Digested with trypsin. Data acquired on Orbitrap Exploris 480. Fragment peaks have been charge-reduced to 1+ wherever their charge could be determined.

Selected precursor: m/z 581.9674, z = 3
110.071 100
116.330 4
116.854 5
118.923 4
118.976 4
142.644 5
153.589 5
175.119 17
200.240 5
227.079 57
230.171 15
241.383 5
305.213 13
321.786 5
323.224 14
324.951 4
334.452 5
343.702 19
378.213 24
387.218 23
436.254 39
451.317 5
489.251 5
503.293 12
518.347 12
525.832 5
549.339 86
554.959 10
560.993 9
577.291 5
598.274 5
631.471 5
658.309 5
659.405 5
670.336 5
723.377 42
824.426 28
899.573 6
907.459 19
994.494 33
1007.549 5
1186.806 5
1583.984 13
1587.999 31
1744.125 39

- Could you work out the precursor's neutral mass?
  The neutral mass is 1742.880 Da, from (m/z − 1.00728) × 3.

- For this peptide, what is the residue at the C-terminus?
  Arginine, i.e. R.

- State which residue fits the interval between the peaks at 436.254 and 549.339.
  Peak-to-peak difference 113.085; matches leucine or isoleucine (L/I), residue mass 113.084.

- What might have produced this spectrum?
  (tmtpro)-MIHSM(ox)TGYGVATR
Estimated probability: 0.99

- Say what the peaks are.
  - Imm-H, 110.071
- y1, 175.119
- cleaved tag, 305.213
- b3++, 343.702
- b4-H2O++, 378.213
- b4++, 387.218
- b1, 436.254
- y5, 503.293
- b2, 549.339
- y11++, 598.274
- y7, 723.377
- y8, 824.426
- y9-CH4SO, 907.459
- y10-CH4SO, 994.494

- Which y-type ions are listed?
  y1, y5, y7, y8 and y11.

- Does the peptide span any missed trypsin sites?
  No, none.